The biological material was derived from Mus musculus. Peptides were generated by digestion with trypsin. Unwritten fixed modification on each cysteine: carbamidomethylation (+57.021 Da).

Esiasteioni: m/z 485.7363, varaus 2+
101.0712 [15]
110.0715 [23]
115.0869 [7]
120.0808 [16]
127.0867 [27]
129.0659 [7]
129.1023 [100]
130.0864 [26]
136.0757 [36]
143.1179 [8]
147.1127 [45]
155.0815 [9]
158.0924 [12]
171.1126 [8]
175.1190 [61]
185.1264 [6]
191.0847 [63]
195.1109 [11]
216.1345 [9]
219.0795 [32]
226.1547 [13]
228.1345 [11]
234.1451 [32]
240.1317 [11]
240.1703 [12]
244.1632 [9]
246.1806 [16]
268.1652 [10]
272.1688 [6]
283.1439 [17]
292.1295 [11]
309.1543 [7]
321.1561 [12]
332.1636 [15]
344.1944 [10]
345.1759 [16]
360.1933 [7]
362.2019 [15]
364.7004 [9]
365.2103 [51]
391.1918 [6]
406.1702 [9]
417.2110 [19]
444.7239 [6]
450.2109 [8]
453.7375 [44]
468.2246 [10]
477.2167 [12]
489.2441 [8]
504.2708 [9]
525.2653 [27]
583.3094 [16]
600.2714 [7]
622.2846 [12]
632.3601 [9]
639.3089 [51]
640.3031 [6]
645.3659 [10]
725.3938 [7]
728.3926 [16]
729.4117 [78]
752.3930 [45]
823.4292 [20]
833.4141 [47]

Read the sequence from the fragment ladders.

For precursor m/z 485.7363 and charge 2+: neutral mass 969.458 Da.

y ladder, starting at 19.018 for water plus a proton, read from the C-terminus:
y1 147.1127: +128.0949 = K
y2 234.1451: +87.0324 = S
y3 362.2019: +128.0568 = Q
y4 525.2653: +163.0634 = Y
y5 639.3089: +114.0436 = N
y6 752.3930: +113.0841 = L/I
y7 823.4292: +71.0362 = A
The whole peptide (MH+) lies 147.04 above the last y ion, matching M(+15.99)

In the b series, reading runs from the N-terminus and begins at a proton (1.007):
b2 219.0795: +218.0722 = a gap that fits A + M(+15.99), or M + S (order open)
b3 332.1636: +113.0841 = L/I

The assignment is M[Oxidation]ALNYQSK, and calculation gives its mass as 969.459 Da. The ladders do not distinguish L from I.

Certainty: 99%
What each peak is: 101.07: immonium Q, 129.10: y1-H2O, 130.09: y1-NH3, 136.08: immonium Y, 147.11: y1, 155.08: b2-CH4SO, 191.08: a2, 216.13: y2-H2O, 219.08: b2, 234.15: y2, 268.17: b3-CH4SO, 332.16: b3, 344.19: y3-H2O, 345.18: y3-NH3, 362.20: y3, 406.17: internal NYQ, 453.74: p-CH4SO++, 525.27: y4, 622.28: y5-NH3, 639.31: y5, 752.39: y6, 823.43: y7